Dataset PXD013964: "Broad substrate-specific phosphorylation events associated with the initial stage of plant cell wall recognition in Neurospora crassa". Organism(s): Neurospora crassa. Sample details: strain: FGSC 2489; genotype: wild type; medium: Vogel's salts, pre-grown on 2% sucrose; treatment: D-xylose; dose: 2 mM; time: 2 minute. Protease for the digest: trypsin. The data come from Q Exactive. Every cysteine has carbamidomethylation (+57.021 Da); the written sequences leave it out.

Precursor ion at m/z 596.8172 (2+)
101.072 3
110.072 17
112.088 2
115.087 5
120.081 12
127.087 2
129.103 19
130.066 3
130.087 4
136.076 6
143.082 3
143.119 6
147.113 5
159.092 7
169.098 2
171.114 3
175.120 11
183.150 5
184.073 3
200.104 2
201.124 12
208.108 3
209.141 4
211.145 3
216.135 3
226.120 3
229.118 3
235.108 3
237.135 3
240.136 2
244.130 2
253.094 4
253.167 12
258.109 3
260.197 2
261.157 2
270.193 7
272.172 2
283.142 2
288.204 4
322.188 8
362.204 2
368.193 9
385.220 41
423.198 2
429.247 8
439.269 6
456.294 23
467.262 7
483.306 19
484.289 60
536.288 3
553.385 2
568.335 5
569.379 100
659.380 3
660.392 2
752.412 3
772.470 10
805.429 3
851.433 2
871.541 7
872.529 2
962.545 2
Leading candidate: DILGLHDPANK (0.90)
Monoisotopic mass: 1191.6248 Da
Precursor mass error: -4.1 ppm
Intensity explained: 14%
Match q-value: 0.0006
Species: Neurospora crassa
Order not fixed by the main ion series: D1-I2, G4-D7, P8-A9
Assignments:
101.072 3 n/a
110.072 17 imm(H)
112.088 2 n/a
115.087 5 n/a
120.081 12 n/a
127.087 2 n/a
129.103 19 y1-H2O
130.066 3 n/a
130.087 4 y1-NH3
136.076 6 n/a
143.082 3 n/a
143.119 6 n/a
147.113 5 y1
159.092 7 n/a
169.098 2 n/a
171.114 3 n/a
175.120 11 n/a
183.150 5 n/a
184.073 3 n/a
200.104 2 n/a
201.124 12 a2
208.108 3 n/a
209.141 4 n/a
211.145 3 n/a
216.135 3 n/a
226.120 3 n/a
229.118 3 b2
235.108 3 n/a
237.135 3 n/a
240.136 2 n/a
244.130 2 y2-NH3
253.094 4 n/a
253.167 12 n/a
258.109 3 n/a
260.197 2 n/a
261.157 2 y2
270.193 7 n/a
272.172 2 n/a
283.142 2 n/a
288.204 4 n/a
322.188 8 n/a
362.204 2 n/a
368.193 9 n/a
385.220 41 n/a
423.198 2 n/a
429.247 8 y4
439.269 6 n/a
456.294 23 n/a
467.262 7 n/a
483.306 19 n/a
484.289 60 n/a
536.288 3 n/a
553.385 2 n/a
568.335 5 n/a
569.379 100 n/a
659.380 3 n/a
660.392 2 n/a
752.412 3 n/a
772.470 10 n/a
805.429 3 n/a
851.433 2 y8
871.541 7 n/a
872.529 2 n/a
962.545 2 n/a